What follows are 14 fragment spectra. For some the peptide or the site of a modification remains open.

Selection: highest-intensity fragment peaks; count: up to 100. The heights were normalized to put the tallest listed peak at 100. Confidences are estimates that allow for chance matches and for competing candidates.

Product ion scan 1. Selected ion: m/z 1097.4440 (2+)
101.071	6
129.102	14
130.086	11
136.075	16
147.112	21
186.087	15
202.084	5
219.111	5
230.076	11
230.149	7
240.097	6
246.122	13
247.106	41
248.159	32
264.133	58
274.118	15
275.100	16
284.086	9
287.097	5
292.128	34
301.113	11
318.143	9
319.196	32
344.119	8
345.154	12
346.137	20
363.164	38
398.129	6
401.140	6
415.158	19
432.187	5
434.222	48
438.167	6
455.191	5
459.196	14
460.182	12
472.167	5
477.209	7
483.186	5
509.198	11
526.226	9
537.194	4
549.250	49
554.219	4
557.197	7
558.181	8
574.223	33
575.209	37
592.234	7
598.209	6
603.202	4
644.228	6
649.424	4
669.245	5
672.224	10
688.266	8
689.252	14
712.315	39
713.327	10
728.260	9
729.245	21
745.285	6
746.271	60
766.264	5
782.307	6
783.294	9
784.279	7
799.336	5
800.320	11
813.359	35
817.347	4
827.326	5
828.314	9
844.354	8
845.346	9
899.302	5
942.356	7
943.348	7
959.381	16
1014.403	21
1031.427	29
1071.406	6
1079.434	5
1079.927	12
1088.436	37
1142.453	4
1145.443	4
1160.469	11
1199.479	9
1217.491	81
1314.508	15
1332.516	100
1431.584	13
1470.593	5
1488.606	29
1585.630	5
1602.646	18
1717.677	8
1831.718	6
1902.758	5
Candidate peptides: unknown

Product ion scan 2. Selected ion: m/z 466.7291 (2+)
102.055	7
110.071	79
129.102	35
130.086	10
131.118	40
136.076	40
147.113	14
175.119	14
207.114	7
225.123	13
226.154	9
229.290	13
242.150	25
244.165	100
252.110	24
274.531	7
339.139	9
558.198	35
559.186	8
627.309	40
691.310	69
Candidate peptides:
#1 IQANM[+15.9949]DPK | 80%
Peak annotations: y1-H2O (129.102), y1-NH3 (130.086), y1 (147.113), b2-NH3 (225.123), y2-H2O (226.154), b2 (242.150), y2 (244.165), y6-CH4SO (627.309), y6 (691.310)

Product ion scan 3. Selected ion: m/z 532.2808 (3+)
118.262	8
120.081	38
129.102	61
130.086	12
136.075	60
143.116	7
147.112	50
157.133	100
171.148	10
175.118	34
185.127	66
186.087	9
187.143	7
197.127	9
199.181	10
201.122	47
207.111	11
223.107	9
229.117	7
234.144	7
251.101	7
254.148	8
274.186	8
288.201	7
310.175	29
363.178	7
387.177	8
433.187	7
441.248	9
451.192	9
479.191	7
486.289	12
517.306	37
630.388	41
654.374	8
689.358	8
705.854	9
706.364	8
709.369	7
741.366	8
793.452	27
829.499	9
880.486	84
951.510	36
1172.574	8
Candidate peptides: unassigned

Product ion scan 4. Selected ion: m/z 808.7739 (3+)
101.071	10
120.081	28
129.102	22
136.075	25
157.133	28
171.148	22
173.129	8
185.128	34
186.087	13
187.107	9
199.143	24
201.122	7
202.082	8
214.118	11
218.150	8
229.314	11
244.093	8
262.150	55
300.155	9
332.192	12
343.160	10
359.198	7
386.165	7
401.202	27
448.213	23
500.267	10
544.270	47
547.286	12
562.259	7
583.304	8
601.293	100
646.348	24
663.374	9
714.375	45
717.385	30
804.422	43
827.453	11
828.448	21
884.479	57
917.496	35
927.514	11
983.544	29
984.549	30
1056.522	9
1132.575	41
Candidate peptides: no reliable match

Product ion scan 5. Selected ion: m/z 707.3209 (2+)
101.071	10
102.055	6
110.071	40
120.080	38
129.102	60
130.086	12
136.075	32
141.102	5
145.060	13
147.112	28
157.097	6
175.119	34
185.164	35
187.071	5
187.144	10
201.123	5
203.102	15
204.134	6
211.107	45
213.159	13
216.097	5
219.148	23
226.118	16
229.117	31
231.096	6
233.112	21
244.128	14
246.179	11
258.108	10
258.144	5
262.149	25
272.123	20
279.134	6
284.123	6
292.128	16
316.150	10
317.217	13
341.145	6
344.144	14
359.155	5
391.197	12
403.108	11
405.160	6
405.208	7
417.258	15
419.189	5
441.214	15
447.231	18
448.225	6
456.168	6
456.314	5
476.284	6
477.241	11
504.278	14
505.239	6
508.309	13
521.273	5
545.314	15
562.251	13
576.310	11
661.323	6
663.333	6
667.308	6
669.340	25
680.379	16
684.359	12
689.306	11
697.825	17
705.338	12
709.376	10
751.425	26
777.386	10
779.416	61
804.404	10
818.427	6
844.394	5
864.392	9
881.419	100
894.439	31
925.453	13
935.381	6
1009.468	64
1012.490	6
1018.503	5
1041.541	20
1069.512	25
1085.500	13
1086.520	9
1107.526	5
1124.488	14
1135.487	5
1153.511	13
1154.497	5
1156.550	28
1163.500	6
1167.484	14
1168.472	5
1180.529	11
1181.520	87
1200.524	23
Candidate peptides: no peptide assigned

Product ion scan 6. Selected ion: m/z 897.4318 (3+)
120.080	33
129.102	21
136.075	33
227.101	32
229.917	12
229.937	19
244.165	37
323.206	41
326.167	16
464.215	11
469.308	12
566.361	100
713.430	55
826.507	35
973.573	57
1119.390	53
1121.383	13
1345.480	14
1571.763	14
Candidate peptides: none found

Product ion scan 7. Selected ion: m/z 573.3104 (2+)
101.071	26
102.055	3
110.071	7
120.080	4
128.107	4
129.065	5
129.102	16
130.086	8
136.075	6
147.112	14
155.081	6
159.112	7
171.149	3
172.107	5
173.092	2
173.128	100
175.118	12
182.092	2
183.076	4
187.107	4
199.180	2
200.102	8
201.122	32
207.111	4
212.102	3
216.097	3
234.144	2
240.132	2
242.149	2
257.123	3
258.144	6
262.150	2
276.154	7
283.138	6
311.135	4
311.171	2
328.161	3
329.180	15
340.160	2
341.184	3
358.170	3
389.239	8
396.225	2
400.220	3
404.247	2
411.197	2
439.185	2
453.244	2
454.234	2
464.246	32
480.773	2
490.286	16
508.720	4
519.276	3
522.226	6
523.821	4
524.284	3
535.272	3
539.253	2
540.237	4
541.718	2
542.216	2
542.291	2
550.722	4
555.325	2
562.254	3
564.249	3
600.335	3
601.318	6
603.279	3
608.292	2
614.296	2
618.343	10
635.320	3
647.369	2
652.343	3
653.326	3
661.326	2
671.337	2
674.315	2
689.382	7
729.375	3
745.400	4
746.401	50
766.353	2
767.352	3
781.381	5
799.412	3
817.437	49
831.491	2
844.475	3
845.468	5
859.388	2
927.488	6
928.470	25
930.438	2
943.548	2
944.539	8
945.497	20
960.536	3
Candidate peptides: no confident match

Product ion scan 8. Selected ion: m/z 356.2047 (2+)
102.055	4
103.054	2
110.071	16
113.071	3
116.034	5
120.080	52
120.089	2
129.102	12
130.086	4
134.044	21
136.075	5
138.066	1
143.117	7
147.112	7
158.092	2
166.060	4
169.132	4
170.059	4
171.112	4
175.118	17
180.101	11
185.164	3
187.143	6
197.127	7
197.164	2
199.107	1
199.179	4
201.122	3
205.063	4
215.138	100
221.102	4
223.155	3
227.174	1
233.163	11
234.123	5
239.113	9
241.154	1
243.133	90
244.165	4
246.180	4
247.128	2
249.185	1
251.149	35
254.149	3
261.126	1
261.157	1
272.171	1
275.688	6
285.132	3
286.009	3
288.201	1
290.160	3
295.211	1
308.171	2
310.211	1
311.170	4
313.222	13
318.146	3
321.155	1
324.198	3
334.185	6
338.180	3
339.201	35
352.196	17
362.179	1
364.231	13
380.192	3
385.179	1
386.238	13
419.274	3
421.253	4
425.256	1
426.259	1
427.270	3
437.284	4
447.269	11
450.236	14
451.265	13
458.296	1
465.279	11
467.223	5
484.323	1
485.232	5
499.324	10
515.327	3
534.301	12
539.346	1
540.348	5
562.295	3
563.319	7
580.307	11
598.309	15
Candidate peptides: unidentified

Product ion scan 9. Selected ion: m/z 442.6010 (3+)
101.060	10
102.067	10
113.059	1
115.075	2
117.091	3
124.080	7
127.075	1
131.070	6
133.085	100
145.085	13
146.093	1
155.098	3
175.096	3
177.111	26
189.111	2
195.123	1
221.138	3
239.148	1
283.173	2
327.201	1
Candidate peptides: unknown

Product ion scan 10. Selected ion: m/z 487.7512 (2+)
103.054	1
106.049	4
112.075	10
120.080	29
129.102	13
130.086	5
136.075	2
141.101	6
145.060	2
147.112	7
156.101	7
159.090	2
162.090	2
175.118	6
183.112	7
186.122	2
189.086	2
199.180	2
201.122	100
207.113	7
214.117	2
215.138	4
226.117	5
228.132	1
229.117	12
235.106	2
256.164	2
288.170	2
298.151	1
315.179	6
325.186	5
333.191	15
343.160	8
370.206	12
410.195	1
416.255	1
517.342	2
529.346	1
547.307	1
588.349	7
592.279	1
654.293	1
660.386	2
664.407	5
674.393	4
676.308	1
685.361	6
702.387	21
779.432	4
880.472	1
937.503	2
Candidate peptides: none found

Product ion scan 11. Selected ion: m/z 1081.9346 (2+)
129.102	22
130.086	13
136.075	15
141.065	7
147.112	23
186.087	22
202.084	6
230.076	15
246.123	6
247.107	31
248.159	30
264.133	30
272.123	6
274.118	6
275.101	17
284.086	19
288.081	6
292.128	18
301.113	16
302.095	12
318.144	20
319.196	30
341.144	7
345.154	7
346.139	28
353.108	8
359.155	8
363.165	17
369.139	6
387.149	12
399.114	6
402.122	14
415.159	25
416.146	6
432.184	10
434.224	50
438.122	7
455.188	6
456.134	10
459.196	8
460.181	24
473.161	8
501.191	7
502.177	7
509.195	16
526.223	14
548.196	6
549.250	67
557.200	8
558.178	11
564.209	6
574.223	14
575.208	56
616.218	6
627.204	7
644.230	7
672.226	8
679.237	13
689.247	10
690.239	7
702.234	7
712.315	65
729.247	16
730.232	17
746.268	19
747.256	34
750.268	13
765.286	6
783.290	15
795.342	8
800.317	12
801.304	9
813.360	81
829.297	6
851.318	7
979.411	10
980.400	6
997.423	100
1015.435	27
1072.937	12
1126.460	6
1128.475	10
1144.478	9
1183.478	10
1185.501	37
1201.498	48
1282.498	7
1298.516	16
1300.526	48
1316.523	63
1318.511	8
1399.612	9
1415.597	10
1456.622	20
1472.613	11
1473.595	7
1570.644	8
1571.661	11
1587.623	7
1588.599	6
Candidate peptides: unknown

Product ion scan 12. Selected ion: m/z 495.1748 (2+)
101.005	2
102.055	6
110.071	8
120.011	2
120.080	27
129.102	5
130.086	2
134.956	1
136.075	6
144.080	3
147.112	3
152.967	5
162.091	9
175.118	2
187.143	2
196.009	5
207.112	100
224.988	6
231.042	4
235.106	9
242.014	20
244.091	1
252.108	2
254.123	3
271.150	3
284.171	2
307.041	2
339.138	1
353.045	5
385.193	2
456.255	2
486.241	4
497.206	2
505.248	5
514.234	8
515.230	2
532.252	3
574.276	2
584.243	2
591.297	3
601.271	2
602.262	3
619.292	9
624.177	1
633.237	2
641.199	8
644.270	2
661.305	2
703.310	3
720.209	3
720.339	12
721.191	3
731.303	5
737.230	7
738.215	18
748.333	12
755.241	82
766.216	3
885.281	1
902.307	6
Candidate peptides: no reliable match

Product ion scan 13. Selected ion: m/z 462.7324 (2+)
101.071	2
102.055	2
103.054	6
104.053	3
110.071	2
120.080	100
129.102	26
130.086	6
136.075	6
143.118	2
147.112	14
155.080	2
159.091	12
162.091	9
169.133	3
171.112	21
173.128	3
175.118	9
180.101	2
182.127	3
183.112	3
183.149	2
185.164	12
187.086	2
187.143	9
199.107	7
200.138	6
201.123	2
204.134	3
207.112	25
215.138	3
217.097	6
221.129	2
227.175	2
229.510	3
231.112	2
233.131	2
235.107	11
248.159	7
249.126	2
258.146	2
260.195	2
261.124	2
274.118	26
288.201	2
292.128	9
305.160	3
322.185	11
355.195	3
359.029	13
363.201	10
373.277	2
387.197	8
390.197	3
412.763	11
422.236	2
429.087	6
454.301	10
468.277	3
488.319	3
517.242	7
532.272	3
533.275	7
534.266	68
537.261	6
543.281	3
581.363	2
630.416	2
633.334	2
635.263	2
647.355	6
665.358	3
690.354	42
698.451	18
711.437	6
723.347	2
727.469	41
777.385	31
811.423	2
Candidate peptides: unassigned

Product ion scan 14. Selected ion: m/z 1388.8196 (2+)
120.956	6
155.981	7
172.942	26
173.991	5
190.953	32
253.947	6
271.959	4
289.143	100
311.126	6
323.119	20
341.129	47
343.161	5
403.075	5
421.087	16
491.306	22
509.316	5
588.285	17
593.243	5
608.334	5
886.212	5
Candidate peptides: no confident match

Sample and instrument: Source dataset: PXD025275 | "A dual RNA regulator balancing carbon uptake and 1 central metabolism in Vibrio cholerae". Sampled organism(s): Vibrio cholerae O1 biovar El Tor str. N16961. Protease used: trypsin. Instrument: Q Exactive Plus, HCD.